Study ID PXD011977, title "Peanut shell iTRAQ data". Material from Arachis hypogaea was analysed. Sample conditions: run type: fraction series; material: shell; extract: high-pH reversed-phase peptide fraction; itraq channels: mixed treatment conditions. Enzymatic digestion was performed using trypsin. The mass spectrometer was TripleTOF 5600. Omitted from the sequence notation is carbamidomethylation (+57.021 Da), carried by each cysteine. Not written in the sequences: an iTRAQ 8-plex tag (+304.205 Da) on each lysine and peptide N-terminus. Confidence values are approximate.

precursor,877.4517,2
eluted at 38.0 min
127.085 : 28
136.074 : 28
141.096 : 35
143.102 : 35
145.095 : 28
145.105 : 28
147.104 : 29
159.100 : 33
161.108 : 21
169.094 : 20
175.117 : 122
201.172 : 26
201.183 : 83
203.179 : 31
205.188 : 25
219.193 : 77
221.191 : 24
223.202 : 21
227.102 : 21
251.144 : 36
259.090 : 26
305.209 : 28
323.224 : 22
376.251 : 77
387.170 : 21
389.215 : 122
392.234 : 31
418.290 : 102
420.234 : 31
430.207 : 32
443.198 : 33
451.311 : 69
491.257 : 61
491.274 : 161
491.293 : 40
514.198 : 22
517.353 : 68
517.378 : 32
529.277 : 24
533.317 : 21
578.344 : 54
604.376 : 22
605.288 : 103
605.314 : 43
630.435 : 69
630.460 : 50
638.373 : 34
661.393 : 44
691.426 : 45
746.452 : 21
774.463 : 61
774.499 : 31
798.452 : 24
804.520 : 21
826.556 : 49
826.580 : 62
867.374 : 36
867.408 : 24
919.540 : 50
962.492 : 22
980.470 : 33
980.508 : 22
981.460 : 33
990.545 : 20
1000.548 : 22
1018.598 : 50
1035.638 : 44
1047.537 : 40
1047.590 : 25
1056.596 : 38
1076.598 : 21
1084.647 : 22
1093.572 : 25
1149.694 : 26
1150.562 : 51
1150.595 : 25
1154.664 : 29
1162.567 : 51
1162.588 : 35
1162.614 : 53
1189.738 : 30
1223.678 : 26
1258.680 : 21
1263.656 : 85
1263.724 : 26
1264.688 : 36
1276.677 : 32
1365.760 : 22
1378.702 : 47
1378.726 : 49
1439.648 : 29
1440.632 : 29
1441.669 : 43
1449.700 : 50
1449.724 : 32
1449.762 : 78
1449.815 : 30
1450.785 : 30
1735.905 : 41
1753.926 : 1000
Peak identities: 175.12 = y1, 389.22 = y3, 605.29 = y5, 867.37 = y7, 980.47 = y8, 1093.57 = y9, 1150.56 = y10, 1263.66 = y11, 1378.70 = y12, 376.25 = b1, 491.27 = b2, 661.39 = b4, 774.46 = b5, 1753.93 = p
Peptide matches:
1. ADLGIIFDTDVDR 99%
Modifications: only the fixed ones
Formula: C70[13C]7H124N19[15N]O26
Monoisotopic mass: 1752.9201 Da
Error: -17.8 ppm
Intensity explained: 39%
Neutral mass: 1752.889 Da
Order not shown by the fragments: F7-D8, T9-D10, V11-D12